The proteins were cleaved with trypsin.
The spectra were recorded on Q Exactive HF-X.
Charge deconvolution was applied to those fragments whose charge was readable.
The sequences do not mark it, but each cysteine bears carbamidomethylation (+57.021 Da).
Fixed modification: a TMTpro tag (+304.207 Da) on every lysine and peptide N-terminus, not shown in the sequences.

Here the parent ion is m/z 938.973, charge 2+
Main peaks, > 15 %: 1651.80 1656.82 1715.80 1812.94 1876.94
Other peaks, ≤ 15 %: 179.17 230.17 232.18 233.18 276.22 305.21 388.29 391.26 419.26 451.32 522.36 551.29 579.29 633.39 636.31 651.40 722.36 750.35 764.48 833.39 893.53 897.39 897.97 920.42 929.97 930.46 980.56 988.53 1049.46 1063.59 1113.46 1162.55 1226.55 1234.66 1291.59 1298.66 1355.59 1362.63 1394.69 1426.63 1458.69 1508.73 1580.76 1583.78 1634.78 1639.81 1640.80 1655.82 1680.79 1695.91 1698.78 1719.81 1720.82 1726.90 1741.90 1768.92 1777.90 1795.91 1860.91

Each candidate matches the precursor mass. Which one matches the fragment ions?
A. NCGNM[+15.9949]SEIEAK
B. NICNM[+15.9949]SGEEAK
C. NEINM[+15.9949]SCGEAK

A, sequence NCGNM[+15.9949]SEIEAK. Matched b and y ions per candidate: 17 for A, 8 for B and 8 for C.

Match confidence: confident
Marked peaks: intact tag (305.21), a1 (391.26), b1 (419.26), y1 (451.32), y2 (522.36), a2 (551.29), b2 (579.29), y3-H2O (633.39), b3 (636.31), y3 (651.40), a4 (722.36), b4 (750.35), y4 (764.48), b5-CH4SO (833.39), y5 (893.53), b5 (897.39), b6-CH4SO (920.42), p-H2O^2 (929.97), p-NH3^2 (930.46), y6 (980.56), b7-CH4SO (1049.46), y7-CH4SO (1063.59), b7 (1113.46), b8-CH4SO (1162.55), b8 (1226.55), y9-CH4SO (1234.66), b9-CH4SO (1291.59), y9 (1298.66), b9 (1355.59), b10-CH4SO (1362.63), y10-CH4SO (1394.69), b10 (1426.63), y10 (1458.69), p (1876.94)